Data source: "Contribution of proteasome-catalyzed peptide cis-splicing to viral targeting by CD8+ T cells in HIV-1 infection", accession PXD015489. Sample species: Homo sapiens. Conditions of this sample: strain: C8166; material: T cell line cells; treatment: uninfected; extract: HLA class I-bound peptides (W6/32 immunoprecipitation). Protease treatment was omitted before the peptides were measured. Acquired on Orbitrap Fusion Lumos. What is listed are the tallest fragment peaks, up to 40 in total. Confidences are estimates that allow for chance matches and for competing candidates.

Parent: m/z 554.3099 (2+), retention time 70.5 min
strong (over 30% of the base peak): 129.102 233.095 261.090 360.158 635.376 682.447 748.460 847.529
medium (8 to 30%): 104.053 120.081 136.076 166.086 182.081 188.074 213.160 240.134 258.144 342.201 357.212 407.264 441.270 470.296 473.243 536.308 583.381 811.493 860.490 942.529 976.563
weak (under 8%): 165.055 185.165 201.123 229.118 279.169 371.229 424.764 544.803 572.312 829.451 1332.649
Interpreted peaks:
- imm(M), 104.053
- imm(F), 120.081
- y1, 166.086
- int VL-28, 185.165
- int EV-28, 201.123
- int VL, 213.160
- int EV, 229.118
- a2, 233.095
- int EK-18, 240.134
- int EK, 258.144
- b2, 261.090
- y2, 279.169
- int EVL, 342.201
- int VEK, 357.212
- b3, 360.158
- int EKI, 371.229
- y3, 407.264
- int EVLV, 441.270
- int LVEK, 470.296
- b4, 473.243
- y4, 536.308
- b5, 572.312
- y5, 635.376
- y6, 748.460
- b7, 829.451
- y7, 847.529
- b8, 942.529
- y8, 976.563
Top hit: MEVLVEKIF
Probability: 99%
Monoisotopic mass: 1106.6046 Da
Matched intensity: 76%
Bond coverage: 8 of 8
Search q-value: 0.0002
From protein: BPI fold-containing family B member 4 (BPIFB4, P59827)
Position in protein: 564-572
Protein's organism: Homo sapiens